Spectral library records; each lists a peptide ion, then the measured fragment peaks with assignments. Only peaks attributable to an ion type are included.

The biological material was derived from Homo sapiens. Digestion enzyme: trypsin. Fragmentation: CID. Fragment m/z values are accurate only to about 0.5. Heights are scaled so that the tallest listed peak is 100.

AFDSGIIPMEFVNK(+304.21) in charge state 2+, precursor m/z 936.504
451.32: I = 10 (y1+)
452.44: I = 3 (y1+ isotope)
565.39: I = 9 (y2+)
573.34: I = 5 (b6-H2O+)
591.31: I = 16 (b6+)
664.40: I = 7 (y3+)
686.36: I = 14 (b7-H2O+)
704.42: I = 40 (b7+)
811.64: I = 10 (y4+)
812.62: I = 4 (y4+ isotope)
922.59: I = 5 (y5-H2O+)
1061.67: I = 4 (b10+)
1168.76: I = 100 (y7+)
1208.64: I = 5 (b11+)
1281.85: I = 11 (y8+)
Confidence: 99%

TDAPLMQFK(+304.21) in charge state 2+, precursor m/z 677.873
451.42: I = 35 (y1+)
452.32: I = 9 (y1+ isotope)
534.49: I = 100 (y6++)
570.03: I = 21 (y7++)
598.55: I = 35 (y2+)
611.33: I = 6 (b6-H2O+)
629.45: I = 19 (b6+)
668.89: I = 16 (precursor-H2O++)
709.51: I = 3 (y3-NH3+)
726.59: I = 33 (y3+)
739.39: I = 7 (b7-H2O+)
757.44: I = 13 (b7+)
857.65: I = 14 (y4+)
904.60: I = 16 (b8+)
Confidence: 99%